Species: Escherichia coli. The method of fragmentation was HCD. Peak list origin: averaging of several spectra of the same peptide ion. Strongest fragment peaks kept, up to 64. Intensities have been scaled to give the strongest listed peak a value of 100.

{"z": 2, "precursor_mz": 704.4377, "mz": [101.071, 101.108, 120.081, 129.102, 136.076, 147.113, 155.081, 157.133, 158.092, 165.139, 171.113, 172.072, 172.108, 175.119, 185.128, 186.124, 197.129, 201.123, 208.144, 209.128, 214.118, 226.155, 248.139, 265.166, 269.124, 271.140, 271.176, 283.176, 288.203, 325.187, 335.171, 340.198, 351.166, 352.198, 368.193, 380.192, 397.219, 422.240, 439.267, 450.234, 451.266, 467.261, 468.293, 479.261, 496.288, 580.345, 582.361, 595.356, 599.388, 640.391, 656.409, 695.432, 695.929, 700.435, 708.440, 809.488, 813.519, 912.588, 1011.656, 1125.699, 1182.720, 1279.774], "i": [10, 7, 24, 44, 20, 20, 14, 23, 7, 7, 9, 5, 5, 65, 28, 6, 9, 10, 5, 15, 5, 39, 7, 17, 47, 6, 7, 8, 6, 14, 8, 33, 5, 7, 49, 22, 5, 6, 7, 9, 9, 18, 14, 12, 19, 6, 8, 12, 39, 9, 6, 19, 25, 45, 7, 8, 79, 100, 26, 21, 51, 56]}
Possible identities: {"KPGNVVLTPTILR": "99%"}
Modifications: none
Elemental formula: C64H114N18O17
Calculated monoisotopic mass: 1406.8609 Da
Share of listed intensity explained: 74%
Bonds covered: 10 of 12
Organism: Escherichia coli
Explained peaks:
* 101.108 = a1
* 155.081 = internal PG
* 158.092 = y1-NH3
* 172.072 = internal GN
* 175.119 = y1
* 186.124 = internal NV-CO
* 208.144 = b2-H2O
* 209.128 = b2-NH3
* 214.118 = internal NV
* 226.155 = b2
* 265.166 = b3-H2O
* 269.124 = internal PGN
* 271.140 = internal GNV
* 271.176 = y2-NH3
* 283.176 = b3
* 288.203 = y2
* 368.193 = internal PGNV
* 380.192 = b4-NH3
* 397.219 = b4
* 467.261 = internal PGNVV
* 468.293 = a5
* 479.261 = b5-NH3
* 496.288 = b5
* 580.345 = internal PGNVVL
* 582.361 = y5-NH3
* 595.356 = b6
* 599.388 = y5
* 640.391 = y12²⁺
* 695.432 = prec-H2O²⁺
* 695.929 = prec-NH3²⁺
* 700.435 = y6
* 708.440 = b7
* 809.488 = b8
* 813.519 = y7
* 912.588 = y8
* 1011.656 = y9
* 1125.699 = y10
* 1182.720 = y11
* 1279.774 = y12